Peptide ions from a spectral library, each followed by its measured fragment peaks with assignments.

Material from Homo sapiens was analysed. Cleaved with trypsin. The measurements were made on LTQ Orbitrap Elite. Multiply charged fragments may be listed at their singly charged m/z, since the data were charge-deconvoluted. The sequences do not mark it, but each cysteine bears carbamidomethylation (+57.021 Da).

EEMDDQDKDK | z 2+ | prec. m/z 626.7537
110.07 / 8;
129.10 / 7 = y1-H2O;
130.09 / 5 = y1-NH3;
147.11 / 8 = y1;
175.12 / 7;
178.05 / 12;
195.08 / 6;
213.09 / 5;
231.10 / 15 = a2;
232.14 / 5;
241.08 / 8 = b2-H2O;
259.09 / 19 = b2;
262.14 / 7 = y2;
272.17 / 7;
275.13 / 13;
290.15 / 8;
352.20 / 4;
372.12 / 4 = b3-H2O;
374.68 / 4 = y6(2+);
385.18 / 6;
390.23 / 9 = y3;
497.29 / 7;
497.71 / 15 = y8(2+);
498.28 / 10;
505.26 / 4 = y4;
511.23 / 4;
608.31 / 4;
608.76 / 5;
609.30 / 9;
617.31 / 3;
633.32 / 8 = y5;
748.35 / 16 = y6;
849.45 / 8;
863.38 / 28 = y7;
977.50 / 10;
994.42 / 24 = y8;
1105.44 / 7 = y9-H2O;
1114.56 / 17;
1123.46 / 8 = y9;
1234.49 / 100
ID confidence: 99%